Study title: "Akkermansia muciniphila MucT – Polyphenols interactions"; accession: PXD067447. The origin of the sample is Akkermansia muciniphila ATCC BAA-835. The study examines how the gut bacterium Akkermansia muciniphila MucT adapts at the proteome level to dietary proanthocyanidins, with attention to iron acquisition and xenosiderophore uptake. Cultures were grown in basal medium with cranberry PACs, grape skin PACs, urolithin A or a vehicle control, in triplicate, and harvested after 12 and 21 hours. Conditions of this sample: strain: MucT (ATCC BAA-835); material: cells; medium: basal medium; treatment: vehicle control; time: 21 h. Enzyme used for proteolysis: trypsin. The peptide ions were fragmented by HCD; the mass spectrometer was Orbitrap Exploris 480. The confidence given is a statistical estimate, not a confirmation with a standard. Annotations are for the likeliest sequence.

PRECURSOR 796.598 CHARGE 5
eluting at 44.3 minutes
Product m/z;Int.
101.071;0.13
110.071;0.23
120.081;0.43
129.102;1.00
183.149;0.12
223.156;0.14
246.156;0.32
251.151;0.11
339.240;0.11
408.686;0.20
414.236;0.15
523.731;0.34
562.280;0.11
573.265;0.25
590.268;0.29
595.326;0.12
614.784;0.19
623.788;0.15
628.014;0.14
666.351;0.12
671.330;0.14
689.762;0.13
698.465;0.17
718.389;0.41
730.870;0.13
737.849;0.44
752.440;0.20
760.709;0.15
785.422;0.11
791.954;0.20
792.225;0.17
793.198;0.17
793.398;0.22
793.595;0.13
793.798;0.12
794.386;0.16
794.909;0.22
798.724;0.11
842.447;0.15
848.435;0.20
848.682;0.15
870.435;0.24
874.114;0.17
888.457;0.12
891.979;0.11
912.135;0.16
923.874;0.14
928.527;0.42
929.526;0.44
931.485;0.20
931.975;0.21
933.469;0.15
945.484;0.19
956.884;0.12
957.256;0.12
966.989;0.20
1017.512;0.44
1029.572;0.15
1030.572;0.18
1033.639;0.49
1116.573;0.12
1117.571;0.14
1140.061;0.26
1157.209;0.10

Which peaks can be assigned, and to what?
y2 246.156; y12^2 666.351; y13^2 730.870; y14^2 794.909; y16^2 931.485; y17^2 966.989; y18^2 1017.512; y20^2 1140.061; y23^3 874.114; y25^3 945.484; b2 251.151; b5 590.268; b7^2 408.686; b9^2 523.731; b10^2 573.265; b11^2 623.788; b13^2 737.849; b14^2 794.386; b11-18^2 614.784; b12-18^2 671.330; a2 223.156; p-17^5 793.198; Imm-H 110.071; Imm-F 120.081; p-17^5 13C 793.398; p-17^5 13C2 793.595; p-17^5 13C3 793.798

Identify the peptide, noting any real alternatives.
HISDHPETEVTIDLLNMTASWKEGSFPIRMPAEAR
Estimated confidence: firm, 99%
Not ruled out: nothing close
Probably mixed in: DAKVDAAAGAFVPFKLVLPLKTPIPVNFNK/4 at m/z 795.96, with b4 414.236; y6 718.389; b10 870.435; y8 928.527; y9 1029.572; b12 1116.573